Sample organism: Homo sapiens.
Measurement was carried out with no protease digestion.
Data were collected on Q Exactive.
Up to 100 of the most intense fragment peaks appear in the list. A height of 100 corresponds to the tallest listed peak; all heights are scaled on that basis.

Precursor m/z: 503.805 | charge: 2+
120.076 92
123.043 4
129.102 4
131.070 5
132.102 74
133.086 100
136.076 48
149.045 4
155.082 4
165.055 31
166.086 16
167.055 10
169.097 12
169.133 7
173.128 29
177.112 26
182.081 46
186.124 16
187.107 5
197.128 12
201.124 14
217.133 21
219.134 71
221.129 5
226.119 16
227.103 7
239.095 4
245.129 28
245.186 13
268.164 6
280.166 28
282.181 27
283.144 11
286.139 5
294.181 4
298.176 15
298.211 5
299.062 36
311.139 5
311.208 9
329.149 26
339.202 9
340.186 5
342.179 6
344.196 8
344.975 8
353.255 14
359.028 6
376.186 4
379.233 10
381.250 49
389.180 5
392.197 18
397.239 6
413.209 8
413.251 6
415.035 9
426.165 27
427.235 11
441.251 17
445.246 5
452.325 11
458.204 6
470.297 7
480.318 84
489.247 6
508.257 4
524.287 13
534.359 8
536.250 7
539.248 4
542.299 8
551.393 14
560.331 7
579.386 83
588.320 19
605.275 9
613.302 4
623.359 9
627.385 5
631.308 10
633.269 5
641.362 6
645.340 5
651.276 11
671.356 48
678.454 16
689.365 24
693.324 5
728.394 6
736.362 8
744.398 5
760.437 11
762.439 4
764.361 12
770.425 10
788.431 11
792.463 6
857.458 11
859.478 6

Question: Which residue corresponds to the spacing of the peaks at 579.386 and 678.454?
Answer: Observed 99.068, residue mass 99.068, matched to valine (V).

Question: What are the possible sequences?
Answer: VPALVVVFY (very high)

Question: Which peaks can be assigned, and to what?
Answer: 480.318 b5, 579.386 b6, 381.250 b4, 136.076 imm Y, 182.081 y1, 282.181 PAL internal, 329.149 y2, 678.454 b7, 353.255 a4, 551.393 a6, 197.128 b2, 452.325 a5, 169.133 a2, 268.164 b3, 311.139 y2-H2O, 298.211 VVV internal
Looks chimeric with: FPFPVTVSL (2+, m/z 503.79): 132.102 y1, 219.134 y2, 245.129 b2, 392.197 b3, 489.247 b4, 588.320 b5, 689.365 b6, 762.439 y7, 788.431 b7